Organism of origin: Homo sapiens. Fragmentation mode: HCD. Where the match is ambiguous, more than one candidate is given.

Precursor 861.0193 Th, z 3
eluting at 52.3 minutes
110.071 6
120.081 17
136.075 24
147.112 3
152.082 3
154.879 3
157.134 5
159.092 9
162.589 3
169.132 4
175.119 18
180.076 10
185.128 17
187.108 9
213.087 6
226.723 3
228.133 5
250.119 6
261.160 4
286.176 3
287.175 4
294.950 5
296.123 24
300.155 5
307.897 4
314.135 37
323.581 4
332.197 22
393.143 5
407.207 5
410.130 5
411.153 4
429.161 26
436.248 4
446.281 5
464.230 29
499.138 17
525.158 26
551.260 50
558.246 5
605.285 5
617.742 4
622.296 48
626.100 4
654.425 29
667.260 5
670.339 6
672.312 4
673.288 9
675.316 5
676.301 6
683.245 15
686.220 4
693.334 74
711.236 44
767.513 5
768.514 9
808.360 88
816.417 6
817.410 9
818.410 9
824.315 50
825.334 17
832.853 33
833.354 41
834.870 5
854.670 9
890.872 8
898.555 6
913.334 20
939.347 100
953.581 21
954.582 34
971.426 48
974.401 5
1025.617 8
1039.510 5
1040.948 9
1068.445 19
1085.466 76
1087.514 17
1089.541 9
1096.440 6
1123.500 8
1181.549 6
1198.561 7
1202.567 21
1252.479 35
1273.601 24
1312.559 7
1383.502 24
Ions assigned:
| m/z | ion |
|---|---|
| 939.347 | b7 |
| 808.360 | y8 |
| 1085.466 | y10 |
| 693.334 | y7 |
| 551.260 | y5 |
| 824.315 | b6 |
| 622.296 | y6 |
| 971.426 | y9 |
| 711.236 | b5 |
| 314.135 | internal DPT |
| 1252.479 | b10 |
| 464.230 | y4 |
| 429.161 | internal DPTD |
| 525.158 | b4 |
| 296.123 | internal DPT-H2O |
| 1383.502 | b11 |
| 136.075 | Imm-Y |
| 1068.445 | y10-NH3 |
| 175.119 | y1 |
| 683.245 | a5 |
| 180.076 | b1 |
| 159.092 | Imm-W |
| 1312.559 | y12-NH3 |
| 1198.561 | y11 |
| 110.071 | Imm-H |
| 676.301 | y7-NH3 |
| 213.087 | internal DP |
| 228.133 | internal LN |
| 410.130 | b3 |
| 393.143 | internal NYD |
| 407.207 | y3 |
| 617.742 | b10-H2O++ |
| 152.082 | a1 |
Proposed peptide: [+42.0106]-HDDDWIDPTDMLNYDAASGTMR, fairly confident, 90%
Modified residues: acetylation on the N-terminus
Formula: C108H157N29O41S2
Precursor error: -6.7 ppm
Share of listed intensity explained: 62%
Bond coverage: 17 of 21
Protein: Chloride channel CLIC-like protein 1 (CLCC1, Q96S66)
Measured neutral mass: 2580.036 Da
Residues whose order the peaks leave open: P8-D10, T20-M21